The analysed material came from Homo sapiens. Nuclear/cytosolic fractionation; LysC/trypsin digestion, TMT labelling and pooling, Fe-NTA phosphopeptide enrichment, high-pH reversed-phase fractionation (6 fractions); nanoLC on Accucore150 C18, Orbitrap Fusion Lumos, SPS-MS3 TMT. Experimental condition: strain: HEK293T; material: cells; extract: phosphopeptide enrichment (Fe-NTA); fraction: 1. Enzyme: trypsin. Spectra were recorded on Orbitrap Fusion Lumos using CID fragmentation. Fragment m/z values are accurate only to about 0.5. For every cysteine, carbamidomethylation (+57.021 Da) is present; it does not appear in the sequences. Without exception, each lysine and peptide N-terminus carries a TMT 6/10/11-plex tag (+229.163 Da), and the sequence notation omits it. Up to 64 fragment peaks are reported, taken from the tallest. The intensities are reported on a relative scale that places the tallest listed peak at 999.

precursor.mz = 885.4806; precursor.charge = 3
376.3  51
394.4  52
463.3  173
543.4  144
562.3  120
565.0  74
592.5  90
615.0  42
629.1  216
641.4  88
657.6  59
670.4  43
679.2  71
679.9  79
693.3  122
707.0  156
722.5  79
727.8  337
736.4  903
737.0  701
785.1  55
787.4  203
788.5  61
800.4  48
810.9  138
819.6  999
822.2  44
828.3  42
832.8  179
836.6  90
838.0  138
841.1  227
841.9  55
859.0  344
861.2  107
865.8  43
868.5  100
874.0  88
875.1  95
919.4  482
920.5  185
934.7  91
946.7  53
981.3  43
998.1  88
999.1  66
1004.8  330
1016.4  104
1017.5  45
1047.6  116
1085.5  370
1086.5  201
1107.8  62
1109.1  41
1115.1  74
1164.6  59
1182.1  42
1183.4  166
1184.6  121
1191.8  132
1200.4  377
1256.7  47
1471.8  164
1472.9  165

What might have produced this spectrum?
{"LSKPPFQTNPS(ph)PEMVSK": "99%"}

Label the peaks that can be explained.
y1 = 376.3 | b3++ = 394.4 | y2 = 463.3 | y8-H3PO4++ = 543.4 | y3 = 562.3 | b6++ = 565.0 | y8++ = 592.5 | b7++ = 629.1 | b8-H2O++ = 670.4 | b8++ = 679.2 | y4 = 693.3 | b9++ = 736.4 | b10++ = 785.1 | b3 = 787.4 | b11-H3PO4++ = 819.6 | y5 = 822.2 | y12-H2O++ = 828.3 | b11++ = 868.5 | y6 = 919.4 | y6 13C = 920.5 | y14++ = 934.7 | b14-H3PO4++ = 998.1 | y8-H3PO4 = 1085.5 | y16-H3PO4++ = 1107.8 | y8 = 1183.4 | b7 = 1256.7 | b9 = 1471.8 | b9 13C = 1472.9

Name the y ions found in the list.
y1, y2, y3, y4, y5, y6, y8 and y14.

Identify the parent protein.
AT-rich interactive domain-containing protein 4B (ARID4B, Q4LE39), residues 665 to 681.